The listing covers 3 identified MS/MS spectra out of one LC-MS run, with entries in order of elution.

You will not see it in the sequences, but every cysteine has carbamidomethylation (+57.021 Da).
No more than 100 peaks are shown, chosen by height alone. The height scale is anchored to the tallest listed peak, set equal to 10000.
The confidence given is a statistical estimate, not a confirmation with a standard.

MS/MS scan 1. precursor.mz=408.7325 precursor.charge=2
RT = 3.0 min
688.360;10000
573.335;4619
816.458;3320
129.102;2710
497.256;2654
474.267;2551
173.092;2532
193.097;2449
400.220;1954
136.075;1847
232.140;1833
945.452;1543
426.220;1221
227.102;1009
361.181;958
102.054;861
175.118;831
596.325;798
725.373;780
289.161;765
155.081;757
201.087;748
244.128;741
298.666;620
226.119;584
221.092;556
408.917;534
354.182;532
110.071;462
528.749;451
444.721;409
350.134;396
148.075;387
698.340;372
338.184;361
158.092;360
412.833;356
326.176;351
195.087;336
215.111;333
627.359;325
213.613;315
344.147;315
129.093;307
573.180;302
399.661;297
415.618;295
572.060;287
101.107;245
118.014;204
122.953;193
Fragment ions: 175.118 -> y1 +R | 232.140 -> y2 +G | 361.181 -> y3 +E | 474.267 -> y4 +L | 573.335 -> y5 +V | 688.360 -> y6 +D | 244.128 -> b2 +KD | 158.092 -> y1-NH3 | 215.111 -> y2-NH3 | 226.119 -> b2-H2O | 227.102 -> b2-NH3 | 101.107 -> a1 | 400.220 -> p-NH3^2 | 816.458 -> p | 102.054 -> imm E
Best hit: KDVLEGR - 0.99
PTMs: none
Calculated monoisotopic mass: 815.4501 Da
Residues the ladder does not order: none

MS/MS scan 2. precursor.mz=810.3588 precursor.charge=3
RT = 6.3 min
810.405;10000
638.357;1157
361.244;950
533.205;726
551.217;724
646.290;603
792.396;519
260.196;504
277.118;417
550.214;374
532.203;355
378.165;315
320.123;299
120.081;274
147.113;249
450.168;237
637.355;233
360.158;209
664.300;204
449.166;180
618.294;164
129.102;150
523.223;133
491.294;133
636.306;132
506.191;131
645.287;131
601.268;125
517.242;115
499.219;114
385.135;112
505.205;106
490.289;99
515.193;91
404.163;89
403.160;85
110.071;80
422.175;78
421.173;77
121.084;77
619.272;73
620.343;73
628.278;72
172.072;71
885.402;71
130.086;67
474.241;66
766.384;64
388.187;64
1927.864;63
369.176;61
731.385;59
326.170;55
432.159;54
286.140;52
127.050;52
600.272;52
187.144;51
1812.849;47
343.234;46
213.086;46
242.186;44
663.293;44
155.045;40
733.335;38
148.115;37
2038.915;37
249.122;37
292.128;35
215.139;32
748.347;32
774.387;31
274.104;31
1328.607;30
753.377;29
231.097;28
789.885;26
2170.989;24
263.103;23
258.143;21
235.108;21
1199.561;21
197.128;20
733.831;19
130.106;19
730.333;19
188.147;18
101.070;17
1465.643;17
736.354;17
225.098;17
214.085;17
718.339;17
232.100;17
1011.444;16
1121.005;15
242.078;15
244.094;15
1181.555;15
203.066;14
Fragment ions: 147.113 -> y1 +K | 748.347 -> y6 | 885.402 -> y7 +H | 1199.561 -> y10 +NSL | 1328.607 -> y11 +E | 733.335 -> y12^2 +H | 789.885 -> y13^2 +L | 1812.849 -> y15 +SF | 1927.864 -> y16 +D | 172.072 -> b2 +GN | 129.102 -> y1-H2O | 130.086 -> y1-NH3 | 258.143 -> y2-NH3 | 730.333 -> y6-H2O | 1181.555 -> y10-H2O | 2038.915 -> y17-NH3 | 155.045 -> b2-NH3 | 242.078 -> b3-NH3 | 101.070 -> imm Q | 110.071 -> imm H | 120.081 -> imm F | 121.084 -> imm F isotope | 130.106 -> y1-H2O isotope | 148.115 -> y1 isotope | 733.831 -> y12^2 isotope
Best hit: GNSDQDSFLHENSLHQEESQK - 0.90
PTMs: none
Calculated monoisotopic mass: 2428.0527 Da
Residues the ladder does not order: G1-N2, S3-Q5, S7-F8, N12-L14, Q16-Q20

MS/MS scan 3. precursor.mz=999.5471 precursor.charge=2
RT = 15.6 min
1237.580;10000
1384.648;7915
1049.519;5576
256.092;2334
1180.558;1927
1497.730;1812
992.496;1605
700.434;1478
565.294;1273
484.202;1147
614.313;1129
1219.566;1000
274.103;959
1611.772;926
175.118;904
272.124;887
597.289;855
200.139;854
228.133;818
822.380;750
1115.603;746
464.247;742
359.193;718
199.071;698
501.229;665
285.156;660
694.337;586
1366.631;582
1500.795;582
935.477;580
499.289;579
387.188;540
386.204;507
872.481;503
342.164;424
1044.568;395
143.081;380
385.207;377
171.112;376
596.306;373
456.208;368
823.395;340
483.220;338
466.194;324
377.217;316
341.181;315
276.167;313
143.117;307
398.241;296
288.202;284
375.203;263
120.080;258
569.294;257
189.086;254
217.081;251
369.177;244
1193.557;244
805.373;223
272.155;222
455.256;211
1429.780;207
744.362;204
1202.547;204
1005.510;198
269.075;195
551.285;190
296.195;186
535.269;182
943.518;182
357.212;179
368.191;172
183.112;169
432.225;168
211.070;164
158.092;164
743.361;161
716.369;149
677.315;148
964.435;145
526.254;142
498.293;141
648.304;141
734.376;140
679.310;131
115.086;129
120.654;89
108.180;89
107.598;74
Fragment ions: 175.118 -> y1 +R | 288.202 -> y2 +L | 700.434 -> y6 | 872.481 -> y8 +GD | 943.518 -> y9 +A | 1044.568 -> y10 +T | 1115.603 -> y11 +A | 1500.795 -> y15 | 143.081 -> b2 +AA | 272.124 -> b3 +E | 385.207 -> b4 +L | 498.293 -> b5 +I | 158.092 -> y1-NH3 | 115.086 -> a2 | 357.212 -> a4
Best hit: AAELIANSLATAGDGLIELR - 0.90
PTMs: none
Calculated monoisotopic mass: 1997.0793 Da
Residues the ladder does not order: A6-L9, G13-D14, G15-E18

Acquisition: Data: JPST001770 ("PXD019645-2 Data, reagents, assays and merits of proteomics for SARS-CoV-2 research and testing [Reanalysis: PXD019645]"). Digestion was done with trypsin. Spectrometer: Orbitrap Fusion Lumos.